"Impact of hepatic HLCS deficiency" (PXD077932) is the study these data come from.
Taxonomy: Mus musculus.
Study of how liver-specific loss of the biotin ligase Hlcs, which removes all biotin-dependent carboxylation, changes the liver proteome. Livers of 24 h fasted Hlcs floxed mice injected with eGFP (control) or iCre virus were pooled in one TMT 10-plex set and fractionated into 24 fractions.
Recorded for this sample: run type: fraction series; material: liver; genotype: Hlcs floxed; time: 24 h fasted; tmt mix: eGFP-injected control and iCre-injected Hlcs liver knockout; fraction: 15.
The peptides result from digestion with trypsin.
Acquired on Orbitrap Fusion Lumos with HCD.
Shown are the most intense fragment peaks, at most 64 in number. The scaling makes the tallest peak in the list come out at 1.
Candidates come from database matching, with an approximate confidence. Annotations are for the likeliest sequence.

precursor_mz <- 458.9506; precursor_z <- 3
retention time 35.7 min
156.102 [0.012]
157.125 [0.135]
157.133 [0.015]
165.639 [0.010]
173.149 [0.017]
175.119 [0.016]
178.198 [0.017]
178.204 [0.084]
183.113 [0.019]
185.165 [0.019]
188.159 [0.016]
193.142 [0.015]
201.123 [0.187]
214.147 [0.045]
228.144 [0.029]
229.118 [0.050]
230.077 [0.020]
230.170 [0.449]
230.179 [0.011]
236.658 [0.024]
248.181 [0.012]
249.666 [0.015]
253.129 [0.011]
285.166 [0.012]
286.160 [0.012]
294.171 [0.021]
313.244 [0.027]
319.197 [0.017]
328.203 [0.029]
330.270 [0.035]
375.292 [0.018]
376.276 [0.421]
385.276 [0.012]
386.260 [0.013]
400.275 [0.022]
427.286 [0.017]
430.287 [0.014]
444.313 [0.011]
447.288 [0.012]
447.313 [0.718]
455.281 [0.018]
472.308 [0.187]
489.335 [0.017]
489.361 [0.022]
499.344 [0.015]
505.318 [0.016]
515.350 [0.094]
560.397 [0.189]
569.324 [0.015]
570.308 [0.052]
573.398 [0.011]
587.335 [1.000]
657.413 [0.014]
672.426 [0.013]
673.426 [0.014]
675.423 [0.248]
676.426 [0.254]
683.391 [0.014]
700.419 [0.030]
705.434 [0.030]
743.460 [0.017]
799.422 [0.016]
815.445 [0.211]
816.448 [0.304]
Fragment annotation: 587.34 = b(3)+, 447.31 = y(2)+, 230.17 = intact tag, 376.28 = y(1)+, 675.42 = y(4)+, 815.45 = b(5)+, 560.40 = y(3)+, 201.12 = internal DI-CO, 472.31 = b(2)+, 570.31 = b(3)-NH3+, 229.12 = internal DI, 330.27 = a(1)+, 700.42 = b(4)+, 228.14 = b(2)-NH3++, 236.66 = b(2)++, 294.17 = b(3)++, 230.08 = internal ND, 455.28 = b(2)-NH3+, 569.32 = b(3)-H2O+, 657.41 = y(4)-H2O+, 430.29 = y(2)-NH3+, 683.39 = b(4)-NH3+, 672.43 = a(4)+, 285.17 = b(3)-H2O++, 444.31 = a(2)+
Candidate: K[TMT6plex]NDIDIAK[TMT6plex]
Match probability: 55%
Next best: K[TMT6plex]NDIDLAK[TMT6plex] - 25%; [TMT6plex]-KNDIDIAK[TMT6plex] - 10%